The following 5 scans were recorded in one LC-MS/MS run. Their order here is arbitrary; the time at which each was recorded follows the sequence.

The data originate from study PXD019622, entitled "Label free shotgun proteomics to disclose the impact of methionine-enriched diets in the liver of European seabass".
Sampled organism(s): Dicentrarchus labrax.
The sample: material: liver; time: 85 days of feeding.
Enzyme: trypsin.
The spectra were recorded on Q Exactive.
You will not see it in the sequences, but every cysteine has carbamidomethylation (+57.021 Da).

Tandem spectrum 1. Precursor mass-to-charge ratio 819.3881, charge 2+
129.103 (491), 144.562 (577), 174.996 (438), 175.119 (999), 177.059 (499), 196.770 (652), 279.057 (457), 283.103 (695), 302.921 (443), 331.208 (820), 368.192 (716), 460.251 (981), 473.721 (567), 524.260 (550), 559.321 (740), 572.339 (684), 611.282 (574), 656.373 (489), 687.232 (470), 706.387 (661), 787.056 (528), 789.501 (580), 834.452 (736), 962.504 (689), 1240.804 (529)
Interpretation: TSMGGNQQQFVEGVR
Chance of being right: 0.99
Fragment assignments: y1 = 175.12; y3 = 331.21; y4 = 460.25; y5 = 559.32; y6 = 706.39; y7 = 834.45; y8 = 962.50
Recorded at 50.9 min

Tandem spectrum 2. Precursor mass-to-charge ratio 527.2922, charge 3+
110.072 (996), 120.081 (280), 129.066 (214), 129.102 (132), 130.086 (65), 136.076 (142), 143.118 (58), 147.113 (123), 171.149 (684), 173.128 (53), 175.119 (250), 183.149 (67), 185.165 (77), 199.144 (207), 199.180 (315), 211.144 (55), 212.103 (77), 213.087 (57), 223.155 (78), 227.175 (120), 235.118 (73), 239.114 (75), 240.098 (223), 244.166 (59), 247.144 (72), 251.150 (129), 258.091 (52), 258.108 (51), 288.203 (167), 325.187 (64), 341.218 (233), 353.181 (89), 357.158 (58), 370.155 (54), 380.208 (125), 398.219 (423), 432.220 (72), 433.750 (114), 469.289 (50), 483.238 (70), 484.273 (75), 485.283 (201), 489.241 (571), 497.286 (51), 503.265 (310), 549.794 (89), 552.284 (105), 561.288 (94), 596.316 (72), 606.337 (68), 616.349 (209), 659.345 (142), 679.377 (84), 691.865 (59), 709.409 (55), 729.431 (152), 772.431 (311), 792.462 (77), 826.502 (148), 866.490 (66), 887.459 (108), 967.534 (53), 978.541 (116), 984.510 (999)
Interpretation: VVFLHPDLGIGGAER
Chance of being right: 0.99
Fragment assignments: immonium H = 110.07; immonium F = 120.08; internal-GA = 129.07; a2 = 171.15; y1 = 175.12; b2 = 199.14; internal-PD = 213.09; internal-LH-CO = 223.16; internal-HP = 235.12; internal-GAE-H2O = 240.10; internal-VF = 247.14; internal-LH = 251.15; internal-GAE = 258.11; internal-LGIG = 341.22; internal-FLH = 398.22; y4 = 432.22; y5 = 489.24; internal-VFLH = 497.29; y11-H2O^2+ = 552.28; y11^2+ = 561.29; y7 = 659.35; y8 = 772.43; y9 = 887.46; b9 = 978.54; y10 = 984.51
Recorded at 86.2 min

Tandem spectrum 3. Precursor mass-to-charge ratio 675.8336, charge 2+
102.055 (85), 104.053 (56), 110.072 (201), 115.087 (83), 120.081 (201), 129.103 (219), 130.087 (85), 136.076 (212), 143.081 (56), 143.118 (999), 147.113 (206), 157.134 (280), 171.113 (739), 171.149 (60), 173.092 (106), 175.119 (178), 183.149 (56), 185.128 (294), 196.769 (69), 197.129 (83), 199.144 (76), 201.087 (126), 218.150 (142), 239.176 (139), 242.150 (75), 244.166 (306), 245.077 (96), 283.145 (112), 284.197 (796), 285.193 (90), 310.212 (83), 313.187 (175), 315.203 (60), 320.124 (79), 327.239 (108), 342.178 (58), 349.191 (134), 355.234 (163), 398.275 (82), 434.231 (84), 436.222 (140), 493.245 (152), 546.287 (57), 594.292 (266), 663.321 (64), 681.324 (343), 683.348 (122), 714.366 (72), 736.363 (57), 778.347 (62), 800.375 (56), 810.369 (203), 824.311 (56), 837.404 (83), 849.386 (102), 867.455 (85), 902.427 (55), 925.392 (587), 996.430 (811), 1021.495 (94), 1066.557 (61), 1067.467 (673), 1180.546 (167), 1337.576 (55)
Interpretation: GILAADESTGSMAK
Chance of being right: 0.99
Fragment assignments: immonium E = 102.06; immonium M = 104.05; internal-AA-CO = 115.09; y1-H2O = 129.10; y1-NH3 = 130.09; internal-AA = 143.08; a2 = 143.12; y1 = 147.11; internal-LA-CO = 157.13; b2 = 171.11; internal-LA = 185.13; y2 = 218.15; internal-DE = 245.08; b3 = 284.20; a4 = 327.24; y3 = 349.19; b4 = 355.23; y4 = 436.22; y5 = 493.25; y6 = 594.29; y7 = 681.32; y8 = 810.37; y9 = 925.39; y10 = 996.43; y11 = 1067.47; y12 = 1180.55
Recorded at 47.8 min

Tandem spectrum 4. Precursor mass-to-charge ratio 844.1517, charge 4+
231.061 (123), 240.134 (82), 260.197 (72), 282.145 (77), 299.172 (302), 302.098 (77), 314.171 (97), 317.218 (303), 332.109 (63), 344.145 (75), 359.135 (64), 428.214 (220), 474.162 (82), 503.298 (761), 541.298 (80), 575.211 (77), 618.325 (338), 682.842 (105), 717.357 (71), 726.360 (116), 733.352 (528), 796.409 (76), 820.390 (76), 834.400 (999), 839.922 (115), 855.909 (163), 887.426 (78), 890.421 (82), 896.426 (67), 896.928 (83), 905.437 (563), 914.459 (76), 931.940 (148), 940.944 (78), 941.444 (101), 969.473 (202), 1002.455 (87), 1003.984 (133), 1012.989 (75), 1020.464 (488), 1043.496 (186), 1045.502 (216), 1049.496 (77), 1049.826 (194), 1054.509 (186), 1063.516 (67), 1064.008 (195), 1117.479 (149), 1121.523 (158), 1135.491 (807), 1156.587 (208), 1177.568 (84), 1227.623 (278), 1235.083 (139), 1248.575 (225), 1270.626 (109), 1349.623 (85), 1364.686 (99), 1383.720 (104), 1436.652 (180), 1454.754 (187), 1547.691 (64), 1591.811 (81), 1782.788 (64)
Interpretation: NLAEILSDREEIAHSMQSTLDDATDDWGIK
Chance of being right: 0.99
Fragment assignments: internal-DD = 231.06; y2 = 260.20; b3-NH3 = 282.15; b3 = 299.17; internal-DDA = 302.10; internal-LAE = 314.17; y3 = 317.22; internal-TDD = 332.11; internal-LDD = 344.15; internal-DWG = 359.14; b4 = 428.21; internal-DDWG = 474.16; y4 = 503.30; b5 = 541.30; y5 = 618.33; y6 = 733.35; b14^2+ = 796.41; y7 = 834.40; b15^2+ = 839.92; y8-H2O = 887.43; b16-NH3^2+ = 896.93; y8 = 905.44; b17^2+ = 969.47; y9-H2O = 1002.46; b18-H2O^2+ = 1003.98; b18^2+ = 1012.99; y9 = 1020.46; y28^3+ = 1049.50; y28^3+ 13C = 1049.83; b19-H2O^2+ = 1054.51; b19^2+ = 1063.52; y10-H2O = 1117.48; y10 = 1135.49; b21^2+ = 1177.57; b22^2+ = 1235.08; y11 = 1248.58; b11 = 1270.63; y12 = 1349.62; b12 = 1383.72; y13 = 1436.65; b13 = 1454.75; y14-NH3 = 1547.69; b14 = 1591.81; y16 = 1782.79
Recorded at 142.4 min

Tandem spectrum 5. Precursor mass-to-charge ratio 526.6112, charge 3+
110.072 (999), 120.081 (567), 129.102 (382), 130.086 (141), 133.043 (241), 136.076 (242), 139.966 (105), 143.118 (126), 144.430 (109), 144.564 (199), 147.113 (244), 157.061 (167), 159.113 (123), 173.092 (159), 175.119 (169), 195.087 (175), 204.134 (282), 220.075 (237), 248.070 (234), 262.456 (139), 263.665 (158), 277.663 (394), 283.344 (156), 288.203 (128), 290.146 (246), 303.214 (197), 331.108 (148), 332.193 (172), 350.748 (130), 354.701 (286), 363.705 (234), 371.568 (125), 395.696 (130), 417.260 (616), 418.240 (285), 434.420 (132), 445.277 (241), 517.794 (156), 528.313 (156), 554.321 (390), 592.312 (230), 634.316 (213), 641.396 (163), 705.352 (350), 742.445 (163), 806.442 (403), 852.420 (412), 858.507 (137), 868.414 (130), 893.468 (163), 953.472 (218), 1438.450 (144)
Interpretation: RLFHATFATDDRK
Chance of being right: 0.99
Fragment assignments: immonium H = 110.07; immonium F = 120.08; y1-H2O = 129.10; y1-NH3 = 130.09; y1 = 147.11; internal-AT = 173.09; b4^2+ = 277.66; y2 = 303.21; b6-H2O^2+ = 354.70; b6^2+ = 363.71; b3 = 417.26; y3 = 418.24; b4 = 554.32; y5 = 634.32; y6 = 705.35; y7 = 852.42; y8 = 953.47
Recorded at 26.4 min